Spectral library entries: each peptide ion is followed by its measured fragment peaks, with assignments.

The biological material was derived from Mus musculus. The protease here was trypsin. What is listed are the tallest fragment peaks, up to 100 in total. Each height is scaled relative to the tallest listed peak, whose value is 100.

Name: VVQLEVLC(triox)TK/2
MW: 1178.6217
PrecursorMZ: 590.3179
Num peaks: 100
101.071 40 imm Q
102.055 21 imm E
110.072 48
115.087 9
120.081 85
129.066 14
129.102 77 y1-H2O
130.066 6
130.086 38 y1-NH3
133.043 6
136.076 60
141.102 6
143.118 16
145.097 7
147.113 100 y1
155.080 9
157.096 5
157.133 7
158.092 8
159.077 6
159.091 17
169.097 6
169.133 7
170.060 6
171.149 74 a2
173.093 6
173.128 17
175.119 33
183.113 9
183.148 7
185.128 8
185.165 17
187.107 7
187.143 12
191.118 15
197.129 15
199.144 33 b2
199.180 15
201.123 21
204.134 6
207.112 5
211.143 6
212.102 5
213.159 13
214.156 7
215.140 13
216.097 6
219.111 11
225.123 7
226.118 6
227.175 6
228.135 17
229.118 12
230.149 12 y2-H2O
232.140 8
233.165 7
237.123 14
239.113 5
240.133 6
242.150 15
243.133 12
248.160 97 y2
249.160 9
253.092 6
254.149 5
258.145 6
261.159 6
265.120 5
267.108 6
322.152 7
327.203 34 b3
328.187 8
342.201 9 LEV internal
353.182 9 QLE-H2O internal
354.167 6
371.191 10 QLE internal
399.098 6
399.154 81 y3
399.215 5
440.285 6 b4
452.250 8
453.239 13
468.759 6
469.259 15
512.237 33 y4
565.331 9
569.331 14 b5
583.346 7
611.305 14 y5
705.346 7
709.329 6
719.372 6
743.397 5
791.387 8
840.458 6
848.412 6
854.421 5
892.446 26
937.508 7
961.492 8
Confidence: 0.90

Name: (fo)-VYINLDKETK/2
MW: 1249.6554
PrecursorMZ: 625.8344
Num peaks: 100
101.071 3
102.055 3 imm E
110.071 11
120.081 14
127.087 4
129.102 23 y1-H2O
130.086 8 y1-NH3
136.076 100 imm Y
143.118 2
147.113 13 y1
158.092 3
159.092 3
165.102 4
169.133 2
175.119 15
183.113 2
183.149 2
185.128 2
185.164 5
187.144 4
197.128 2
199.180 2
200.139 3
201.123 5
203.065 5
213.159 4
215.138 3
226.118 3
228.134 9
229.118 3
230.078 5
230.150 3 y2-H2O
235.109 4
235.144 33
239.113 5
244.129 3
248.160 11 y2
249.161 5
260.197 2
263.138 11 a2
273.122 4 b2-H2O
289.158 3
291.133 21 b2
295.104 3
301.114 6
316.150 23
325.188 2
352.199 6
355.162 2
359.192 5 y3-H2O
366.138 3
376.225 4 a3
377.201 3 y3
383.216 3
404.219 7 b3
415.219 9 y7-H2O++
424.228 3 y7++
452.226 3
454.235 2
480.770 5 y8++
484.265 3
486.258 3 LDKE internal
505.297 8 y4
518.255 2 b4
541.284 15
544.272 2 b9-NH3++
553.274 9
562.304 3 y9++
577.293 2
582.288 3
584.377 2
600.296 5
608.316 3
616.834 4 prec-H2O++
620.326 9 y5
652.340 14
672.314 3
678.338 4
688.350 18
701.341 4
706.356 2
713.386 2
723.378 29
733.410 10 y6
759.390 16
825.384 2
829.440 3 y7-H2O
830.425 10 y7-NH3
836.462 31
847.451 32 y7
874.420 8
935.530 12
942.549 2
943.549 3
960.532 12 y8
971.420 4
988.457 28
1003.517 2 b8
1051.462 3
1087.533 2 b9-NH3
Confidence: 0.85

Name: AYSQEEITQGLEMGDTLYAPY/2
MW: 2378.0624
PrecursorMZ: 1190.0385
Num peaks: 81
120.081 2
126.055 3
129.102 1
136.076 8 imm Y
138.055 13
141.102 4 AP-CO internal
168.065 6
169.097 6 AP internal
175.118 1
182.081 3 y1
186.075 3
204.086 9
207.112 2 a2
215.139 2 IT internal
216.098 2 SQ internal
233.128 2
235.107 2 b2
274.099 1
279.133 100 y2
290.087 2
345.138 2 SQE internal
350.171 13 y3
366.139 3
372.175 1 EEI internal
378.200 1 TLY internal
387.143 2
450.197 1 b4
474.178 2
500.229 1
511.251 1
529.261 2
569.259 1
579.238 3 b5
587.265 1
588.272 1
603.264 1
611.253 1
621.293 2
622.281 1
629.266 1
637.253 1
640.295 1
658.302 1
663.278 1
681.290 1
686.290 1
690.268 2 b6-H2O
704.297 1
705.309 1
708.280 5 b6
734.322 1
752.328 1
776.354 2
791.326 1
792.331 1
793.368 1 a7
799.366 1
803.359 2 b7-H2O
804.355 2
814.351 1
815.336 1
817.377 1
821.368 5 b7
832.355 2
889.413 1
904.403 2 b8-H2O
915.381 2
916.404 1
922.414 2 b8
923.429 1
933.393 2
934.413 1
980.447 1
1028.471 2
1032.473 1 b9-H2O
1033.469 2
1050.477 2 b9
1107.491 2 b10
1220.576 2 b11
1349.633 1 b12
1350.607 2
Confidence: 0.99